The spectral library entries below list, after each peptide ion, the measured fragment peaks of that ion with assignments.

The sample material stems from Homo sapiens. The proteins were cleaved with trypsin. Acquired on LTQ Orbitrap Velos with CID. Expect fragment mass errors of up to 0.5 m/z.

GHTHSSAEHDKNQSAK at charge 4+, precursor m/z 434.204
195.1	4	b2
338.3	4	?
347.6	4	?
354.1	3	?
370.3	3	?
375.5	3	?
384.7	5	?
385.5	4	?
389.2	4	?
390.6	7	?
395.5	6	?
396.5	5	?
401.7	8	?
402.5	8	?
405.0	4	?
409.3	5	?
415.2	4	?
416.1	16	y4-NH3 or b4-NH3
417.1	10	?
418.1	4	?
420.1	4	?
421.0	19	?
422.0	4	?
422.9	8	?
425.5	100	?
426.3	12	?
464.1	6	?
465.0	3	?
480.5	4	?
508.1	12	?
512.2	3	?
514.2	17	y14^3
515.0	4	?
518.2	4	?
524.3	6	?
530.2	9	?
547.4	4	y5
564.5	9	y10^2
607.9	9	y11^2
651.7	8	y12^2 or b12^2
Chance of being right: 0.99